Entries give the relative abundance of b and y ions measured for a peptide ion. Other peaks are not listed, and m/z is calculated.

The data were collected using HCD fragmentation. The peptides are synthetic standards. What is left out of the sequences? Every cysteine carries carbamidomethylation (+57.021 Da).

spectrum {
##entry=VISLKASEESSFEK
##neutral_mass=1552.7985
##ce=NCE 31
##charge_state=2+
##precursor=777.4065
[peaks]
147.113 / 23% "y1", 213.160 / 40% "b2",
276.155 / 15% "y2", 300.192 / 47% "b3",
413.276 / 7% "b4", 423.224 / 9% "y3",
510.256 / 10% "y4", 541.371 / 7% "b5",
571.272 / 24% "y10²⁺", 597.288 / 16% "y5",
612.408 / 19% "b6", 627.814 / 13% "y11²⁺",
671.330 / 73% "y12²⁺", 726.330 / 11% "y6",
727.872 / 25% "y13²⁺", 828.483 / 3% "b8",
855.373 / 11% "y7", 942.405 / 47% "y8",
1013.442 / 100% "y9", 1141.537 / 44% "y10",
1254.621 / 11% "y11", 1341.653 / 34% "y12"
}

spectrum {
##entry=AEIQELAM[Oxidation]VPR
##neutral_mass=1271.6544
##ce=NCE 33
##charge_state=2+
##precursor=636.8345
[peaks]
175.119 / 27% "y1", 201.087 / 100% "b2",
272.172 / 60% "y2", 295.160 / 2% "y5²⁺",
314.171 / 21% "b3", 351.702 / 4% "y6²⁺",
371.240 / 22% "y3", 442.230 / 9% "b4",
480.253 / 5% "y8²⁺", 518.276 / 27% "y4",
536.795 / 1% "y9²⁺", 571.272 / 11% "b5",
589.313 / 71% "y5", 684.356 / 3% "b6",
702.397 / 61% "y6", 755.393 / 2% "b7",
831.439 / 81% "y7", 902.429 / 1% "b8",
959.498 / 43% "y8", 1072.582 / 9% "y9"
}

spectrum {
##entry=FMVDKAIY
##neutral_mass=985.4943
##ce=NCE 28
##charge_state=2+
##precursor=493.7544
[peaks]
182.081 / 60% "y1", 279.116 / 52% "b2",
295.165 / 5% "y2", 378.185 / 3% "b3",
403.217 / 2% "b7²⁺", 420.220 / 4% "y7²⁺",
494.297 / 33% "y4", 609.324 / 33% "y5",
621.307 / 8% "b5", 692.344 / 40% "b6",
708.393 / 100% "y6", 805.428 / 26% "b7",
839.433 / 33% "y7"
}

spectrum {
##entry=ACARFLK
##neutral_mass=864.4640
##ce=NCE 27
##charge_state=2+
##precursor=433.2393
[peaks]
147.113 / 79% "y1", 232.075 / 21% "b2",
260.197 / 7% "y2", 397.721 / 64% "y6²⁺",
459.213 / 14% "b4", 606.282 / 36% "b5",
634.404 / 100% "y5", 719.366 / 79% "b6",
794.434 / 21% "y6"
}

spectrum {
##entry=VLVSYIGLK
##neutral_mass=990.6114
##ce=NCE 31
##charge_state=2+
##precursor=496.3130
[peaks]
147.113 / 5% "y1", 213.160 / 56% "b2",
260.197 / 3% "y2", 312.228 / 3% "b3",
317.218 / 21% "y3", 399.260 / 1% "b4",
430.302 / 12% "y4", 562.324 / 1% "b5",
593.366 / 16% "y5", 680.398 / 54% "y6",
779.466 / 100% "y7", 892.550 / 19% "y8"
}

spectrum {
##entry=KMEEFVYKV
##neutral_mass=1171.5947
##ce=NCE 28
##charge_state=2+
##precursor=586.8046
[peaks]
118.086 / 9% "y1", 246.181 / 62% "y2",
260.143 / 6% "b2", 409.245 / 32% "y3",
518.228 / 9% "b4", 655.381 / 13% "y5",
665.296 / 17% "b5", 764.365 / 60% "b6",
784.424 / 6% "y6", 913.467 / 43% "y7",
927.428 / 100% "b7", 1044.507 / 60% "y8",
1055.523 / 9% "b8"
}

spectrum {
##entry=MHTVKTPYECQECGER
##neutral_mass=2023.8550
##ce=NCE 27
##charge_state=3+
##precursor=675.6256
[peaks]
175.119 / 2% "y1", 269.107 / 64% "b2",
361.183 / 5% "y3", 370.154 / 6% "b3",
469.676 / 7% "y7²⁺", 479.744 / 5% "b8²⁺",
521.214 / 10% "y4", 544.266 / 6% "b9²⁺",
624.281 / 5% "b10²⁺", 650.256 / 11% "y5",
664.256 / 21% "y10²⁺", 698.365 / 3% "b6",
714.780 / 7% "y11²⁺", 752.832 / 5% "b12²⁺",
778.315 / 12% "y6", 778.827 / 16% "y12²⁺",
828.361 / 17% "y13²⁺", 878.885 / 100% "y14²⁺",
938.345 / 20% "y7", 947.415 / 17% "y15²⁺",
1067.388 / 12% "y8", 1230.451 / 2% "y9",
1327.504 / 21% "y10", 1428.552 / 7% "y11"
}

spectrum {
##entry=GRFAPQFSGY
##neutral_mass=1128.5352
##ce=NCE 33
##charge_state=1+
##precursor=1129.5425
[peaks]
182.081 / 2% "y1", 214.130 / 18% "b2",
239.103 / 3% "y2", 326.135 / 4% "y3",
361.198 / 16% "b3", 432.235 / 31% "b4",
473.203 / 12% "y4", 529.288 / 3% "b5",
601.262 / 3% "y5", 657.347 / 11% "b6",
698.314 / 100% "y6", 769.352 / 11% "y7",
804.415 / 5% "b7", 891.447 / 6% "b8",
916.420 / 2% "y8", 948.469 / 12% "b9",
1072.521 / 3% "y9"
}